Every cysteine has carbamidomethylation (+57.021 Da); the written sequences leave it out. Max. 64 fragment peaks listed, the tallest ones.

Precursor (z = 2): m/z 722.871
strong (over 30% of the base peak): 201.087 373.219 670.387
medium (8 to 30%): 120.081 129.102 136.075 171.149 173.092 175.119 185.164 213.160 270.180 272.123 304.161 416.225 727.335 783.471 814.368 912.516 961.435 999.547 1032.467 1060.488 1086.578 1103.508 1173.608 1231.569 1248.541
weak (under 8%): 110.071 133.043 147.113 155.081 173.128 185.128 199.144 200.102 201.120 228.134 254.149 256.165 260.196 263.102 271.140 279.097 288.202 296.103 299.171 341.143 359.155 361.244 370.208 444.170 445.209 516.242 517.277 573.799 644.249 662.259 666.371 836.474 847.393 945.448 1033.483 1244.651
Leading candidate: AEASSSEIPSIPTR
How sure: secure
Molecular formula: C60H101N17O24 | Calculated monoisotopic mass: 1443.7205 Da | Backbone bonds with an ion: 9 of 13 | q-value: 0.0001 | Precursor neutral mass: 1443.727 Da | Residues the ladder does not order: A1-E2, P9-I11, P12-T13
What each peak is: a2 = 173.092 | y1 = 175.119 | b2 = 201.087 | b3 = 272.123 | b4-H2O = 341.143 | b4 = 359.155 | y3 = 373.219 | b7-H2O = 644.249 | b7 = 662.259 | y6 = 670.387 | y7 = 783.471 | y8 = 912.516 | y9 = 999.547 | y10 = 1086.578 | y11 = 1173.608 | y12 = 1244.651

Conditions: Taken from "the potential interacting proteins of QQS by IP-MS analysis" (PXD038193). The specimen is from Arabidopsis thaliana. The study looks for proteins that interact with QQS in Arabidopsis anthers at flower stages 12-15. Anthers from plants overexpressing tagged QQS (35S:QQS-Flag or 35S:QQS-GFP) and from wild type were immunoprecipitated with anti-FLAG or anti-GFP and analysed by MS. Wild type serves as the background control for each tag. Digestion: trypsin. Spectra were acquired by HCD fragmentation; the instrument was LTQ.